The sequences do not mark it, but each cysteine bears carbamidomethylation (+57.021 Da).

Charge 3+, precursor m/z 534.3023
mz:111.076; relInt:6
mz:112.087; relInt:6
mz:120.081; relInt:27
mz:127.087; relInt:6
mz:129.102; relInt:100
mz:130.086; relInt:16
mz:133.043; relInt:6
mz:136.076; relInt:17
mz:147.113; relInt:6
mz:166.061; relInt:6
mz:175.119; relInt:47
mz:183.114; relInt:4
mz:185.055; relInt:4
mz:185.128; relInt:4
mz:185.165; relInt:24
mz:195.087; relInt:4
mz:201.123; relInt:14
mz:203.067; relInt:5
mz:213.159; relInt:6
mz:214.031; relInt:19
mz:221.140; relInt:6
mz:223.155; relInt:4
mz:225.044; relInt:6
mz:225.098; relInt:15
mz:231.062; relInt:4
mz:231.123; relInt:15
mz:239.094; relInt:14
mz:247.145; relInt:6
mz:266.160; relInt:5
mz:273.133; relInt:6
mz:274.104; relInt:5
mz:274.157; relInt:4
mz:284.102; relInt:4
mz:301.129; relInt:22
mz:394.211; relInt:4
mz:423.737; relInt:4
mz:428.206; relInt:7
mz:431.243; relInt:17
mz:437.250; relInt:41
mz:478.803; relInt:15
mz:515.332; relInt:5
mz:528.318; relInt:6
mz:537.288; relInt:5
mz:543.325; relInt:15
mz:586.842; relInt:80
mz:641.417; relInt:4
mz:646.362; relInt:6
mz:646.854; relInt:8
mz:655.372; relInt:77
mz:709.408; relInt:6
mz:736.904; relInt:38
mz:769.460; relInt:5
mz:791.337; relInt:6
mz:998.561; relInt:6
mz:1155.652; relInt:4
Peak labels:
- 112.087: imm. R-NH3
- 136.076: imm. Y
- 175.119: y1
- 225.098: internal HS
- 273.133: internal YH-CO
- 274.104: internal SEG
- 274.157: b2-H2O
- 301.129: internal YH
- 437.250: y11³⁺
- 478.803: y8²⁺
- 543.325: y9²⁺
- 586.842: y10²⁺
- 646.362: y11-H2O²⁺
- 646.854: y11-NH3²⁺
- 655.372: y11²⁺
- 736.904: y12²⁺
- 1155.652: y10-NH3
Top hit: KYHSEGIQLTIRR (near certain, 99%)
Theoretical neutral mass: 1599.8845 Da
Share of listed intensity explained: 51%
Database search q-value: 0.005
Protein match: Peroxidasin (DPMN_039541, A0A9D4CW58)
Position in protein: 116-128
Observed mass: 1599.885 Da
Stretches of unproven order: G6-R12

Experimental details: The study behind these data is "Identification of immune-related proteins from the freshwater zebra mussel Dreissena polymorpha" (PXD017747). The sample under study is from Dreissena polymorpha. Enzymatic digestion was performed using trypsin. Tandem mass spectra were obtained on Q Exactive HF.